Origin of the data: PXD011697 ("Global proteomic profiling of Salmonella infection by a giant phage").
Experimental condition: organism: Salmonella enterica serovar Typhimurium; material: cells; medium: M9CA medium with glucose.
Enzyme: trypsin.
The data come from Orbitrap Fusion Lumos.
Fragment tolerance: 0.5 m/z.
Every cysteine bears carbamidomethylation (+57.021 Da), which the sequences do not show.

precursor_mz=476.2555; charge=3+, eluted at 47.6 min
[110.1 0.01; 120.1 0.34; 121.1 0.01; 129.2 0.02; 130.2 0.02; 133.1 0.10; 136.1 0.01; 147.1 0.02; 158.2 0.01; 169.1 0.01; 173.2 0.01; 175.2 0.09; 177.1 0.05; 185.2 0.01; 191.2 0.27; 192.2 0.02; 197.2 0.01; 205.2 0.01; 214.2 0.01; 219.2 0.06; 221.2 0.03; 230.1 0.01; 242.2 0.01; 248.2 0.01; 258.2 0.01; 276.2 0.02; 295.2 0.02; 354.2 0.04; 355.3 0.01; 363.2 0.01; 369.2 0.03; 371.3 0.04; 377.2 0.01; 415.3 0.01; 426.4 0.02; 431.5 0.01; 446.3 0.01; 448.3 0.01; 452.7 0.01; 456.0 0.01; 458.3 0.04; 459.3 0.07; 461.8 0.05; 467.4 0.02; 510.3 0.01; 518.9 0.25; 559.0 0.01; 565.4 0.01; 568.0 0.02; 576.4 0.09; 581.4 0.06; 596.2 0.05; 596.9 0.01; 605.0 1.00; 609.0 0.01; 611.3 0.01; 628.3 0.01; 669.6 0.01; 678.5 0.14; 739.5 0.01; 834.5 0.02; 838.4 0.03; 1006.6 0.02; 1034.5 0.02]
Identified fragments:
mz,ion
175.2,y1
371.3,y3
581.4,y5
369.2,y6^2
426.4,y7^2
461.8,y8^2
518.9,y9^2
605.0,y11^2
678.5,y12^2
219.2,b2
276.2,b3
354.2,y3-NH3
467.4,y4-NH3
834.5,y7-NH3
191.2,a2
576.4,y10^2 or b6
120.1,F immonium
355.3,y3-NH3 iso1
Sequence: AFGDNANRPIPVR
Confidence in the match: 0.99
Precursor mass error: -2.1 ppm | Backbone bonds with an ion: 10 of 12 | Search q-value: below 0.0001